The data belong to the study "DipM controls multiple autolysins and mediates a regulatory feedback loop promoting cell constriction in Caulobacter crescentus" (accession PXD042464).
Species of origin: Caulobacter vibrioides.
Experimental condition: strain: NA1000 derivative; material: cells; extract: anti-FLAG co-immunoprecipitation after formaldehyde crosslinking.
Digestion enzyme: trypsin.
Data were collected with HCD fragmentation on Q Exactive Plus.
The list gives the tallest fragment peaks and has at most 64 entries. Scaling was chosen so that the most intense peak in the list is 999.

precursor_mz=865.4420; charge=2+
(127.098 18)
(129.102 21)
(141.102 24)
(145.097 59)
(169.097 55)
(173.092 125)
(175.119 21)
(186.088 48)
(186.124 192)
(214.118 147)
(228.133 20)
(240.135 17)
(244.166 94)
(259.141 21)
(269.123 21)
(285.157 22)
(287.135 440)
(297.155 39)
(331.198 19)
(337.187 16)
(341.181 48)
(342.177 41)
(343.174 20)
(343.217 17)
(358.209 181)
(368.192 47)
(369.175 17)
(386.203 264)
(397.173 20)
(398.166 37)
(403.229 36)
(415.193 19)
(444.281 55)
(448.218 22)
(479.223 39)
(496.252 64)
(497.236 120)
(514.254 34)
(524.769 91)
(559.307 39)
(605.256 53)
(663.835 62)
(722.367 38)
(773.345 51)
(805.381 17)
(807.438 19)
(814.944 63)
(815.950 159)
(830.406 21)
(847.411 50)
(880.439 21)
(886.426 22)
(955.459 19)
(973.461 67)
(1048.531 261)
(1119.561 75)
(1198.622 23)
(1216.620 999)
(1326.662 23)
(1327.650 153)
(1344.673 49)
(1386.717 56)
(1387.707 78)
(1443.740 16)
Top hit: TANVQPAPASAYDLSPK
Match probability: 99%
Not ruled out: n/a
Mods: none
Formula: C76H120N20O26
Monoisotopic mass: 1728.8683 Da
Cleavages seen: 12 of 16
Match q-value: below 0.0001
Taxon: Caulobacter vibrioides
Neutral mass: 1728.869 Da
Order taken from the database: T1-A2, P8-A9, S10-A11, P16-K17
Peaks accounted for:
129.10: y1-H2O
141.10: internal-PA-CO
145.10: a2
169.10: internal-PA
173.09: b2
186.09: internal-AN
186.12: internal-NV-CO
214.12: internal-NV
228.13: internal-VQ
240.14: internal-APA
244.17: y2
259.14: a3
269.12: b3-H2O
285.16: internal-ANV
287.14: b3
297.16: internal-QPA
331.20: y3
337.19: internal-PAPA
342.18: internal-NVQ
358.21: a4
368.19: b4-H2O
369.18: b4-NH3
386.20: b4
444.28: y4
496.25: b5-H2O
497.24: b5-NH3
524.77: y10(2+)
559.31: y5
605.26: internal-PASAYD
663.84: y13-H2O(2+)
722.37: y6
880.44: y8
1048.53: y10
1119.56: y11
1216.62: y12
1326.66: y13-H2O
1327.65: y13-NH3
1344.67: y13
1443.74: y14